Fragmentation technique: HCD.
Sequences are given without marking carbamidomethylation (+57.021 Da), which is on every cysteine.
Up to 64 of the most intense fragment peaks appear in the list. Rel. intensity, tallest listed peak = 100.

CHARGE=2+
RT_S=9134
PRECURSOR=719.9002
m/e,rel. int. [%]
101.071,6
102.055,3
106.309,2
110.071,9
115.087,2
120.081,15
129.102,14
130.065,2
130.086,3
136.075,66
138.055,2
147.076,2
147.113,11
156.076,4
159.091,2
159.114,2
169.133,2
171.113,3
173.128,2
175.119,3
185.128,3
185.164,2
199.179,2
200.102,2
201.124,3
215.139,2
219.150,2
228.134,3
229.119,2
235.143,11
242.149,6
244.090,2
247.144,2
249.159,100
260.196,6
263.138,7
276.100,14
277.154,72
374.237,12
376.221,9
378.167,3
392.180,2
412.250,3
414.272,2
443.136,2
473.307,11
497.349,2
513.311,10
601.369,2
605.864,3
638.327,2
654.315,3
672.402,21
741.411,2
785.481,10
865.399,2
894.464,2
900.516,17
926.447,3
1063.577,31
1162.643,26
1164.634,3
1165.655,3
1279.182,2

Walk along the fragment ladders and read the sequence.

Since the precursor at m/z 719.9002 has charge 2+, its neutral mass is 1437.786 Da.

Beginning at water plus a proton (19.018), read the y ions from the C-terminus:
y1 147.113: +128.095 = K
y2 260.196: +113.083 = L/I
y3 374.237: +114.041 = N
y4 473.307: +99.070 = V
y5 601.369: +128.062 = Q
y6 672.402: +71.033 = A
y7 785.481: +113.079 = L/I
y8 900.516: +115.035 = D
y9 1063.577: +163.061 = Y
y10 1162.643: +99.066 = V
MH+ - last y ion: 276.15 = a mass that would fit L/I + Y

b series, read from the N-terminus, beginning at a proton (1.007):
b2 277.154: +276.147 = a mass that would fit L/I + Y
b3 376.221: +99.067 = V
b5 654.315: +278.094 = a mass that would fit D + Y, or F + M, or M + M(+15.99)

From these steps alone: [276.147 Da]VYDLAQVNLK. L stands for leucine or isoleucine, which have the same mass.

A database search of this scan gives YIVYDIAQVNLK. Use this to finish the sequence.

276.147 = YI (calculated 276.147)
Peptide mass: 1437.787 Da (calculated).

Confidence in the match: confident, 99%
Peak identities: 101.071 imm. Q | 129.102 y1-H2O+ | 130.086 y1-NH3+ | 136.075 imm. Y | 147.113 y1+ | 185.128 internal IA | 200.102 internal AQ | 201.124 internal DI-CO | 228.134 internal QV | 229.119 internal DI | 235.143 internal VY-CO | 249.159 a2+ | 260.196 y2+ | 263.138 internal VY | 277.154 b2+ | 374.237 y3+ | 376.221 b3+ | 378.167 internal VYD | 392.180 internal YDI | 473.307 y4+ | 601.369 y5+ | 654.315 b5+ | 672.402 y6+ | 785.481 y7+ | 900.516 y8+ | 1063.577 y9+ | 1162.643 y10+